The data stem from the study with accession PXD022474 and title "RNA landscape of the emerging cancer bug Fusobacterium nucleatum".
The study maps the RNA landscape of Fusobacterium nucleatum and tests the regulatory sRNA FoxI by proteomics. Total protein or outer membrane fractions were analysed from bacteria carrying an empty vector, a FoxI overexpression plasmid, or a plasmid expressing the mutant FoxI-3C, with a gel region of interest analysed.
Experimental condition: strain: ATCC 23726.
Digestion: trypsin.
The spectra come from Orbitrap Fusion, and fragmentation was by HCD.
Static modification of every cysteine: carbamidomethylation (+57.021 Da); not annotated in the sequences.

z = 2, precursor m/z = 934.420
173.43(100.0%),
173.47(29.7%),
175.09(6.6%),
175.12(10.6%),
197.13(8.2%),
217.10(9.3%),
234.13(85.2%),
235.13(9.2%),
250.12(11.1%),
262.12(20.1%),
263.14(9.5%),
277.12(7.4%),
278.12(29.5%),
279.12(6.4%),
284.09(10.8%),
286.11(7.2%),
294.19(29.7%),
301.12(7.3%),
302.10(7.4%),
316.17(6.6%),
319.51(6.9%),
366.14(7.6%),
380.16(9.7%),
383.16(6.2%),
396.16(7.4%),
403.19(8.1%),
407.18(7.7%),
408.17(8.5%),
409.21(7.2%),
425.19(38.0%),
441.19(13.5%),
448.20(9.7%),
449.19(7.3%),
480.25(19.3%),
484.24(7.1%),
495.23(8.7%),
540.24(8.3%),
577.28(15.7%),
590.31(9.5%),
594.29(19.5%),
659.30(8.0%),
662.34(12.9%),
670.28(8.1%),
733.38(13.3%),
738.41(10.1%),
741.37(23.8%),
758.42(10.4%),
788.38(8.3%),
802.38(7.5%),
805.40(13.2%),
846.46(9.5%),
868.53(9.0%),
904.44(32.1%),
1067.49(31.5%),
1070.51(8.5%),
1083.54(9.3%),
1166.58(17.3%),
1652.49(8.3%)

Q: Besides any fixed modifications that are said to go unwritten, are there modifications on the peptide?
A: No, nothing to report.

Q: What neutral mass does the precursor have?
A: 1866.825 Da [(m/z − 1.00728) × 2].

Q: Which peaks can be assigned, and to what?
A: y(2) 294.19 | y(3) 409.21 | y(4) 480.25 | y(5) 594.29 | y(6) 741.37 | y(7) 904.44 | y(8) 1067.49 | y(9) 1166.58 | b(2) 262.12 | b(3) 425.19 | b(3)-H2O 407.18 | a(2) 234.13 | internal-NAD 301.12 | internal-YNY 441.19

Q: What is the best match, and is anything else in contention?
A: NFYNYVYYFNADFK
Probability: 99%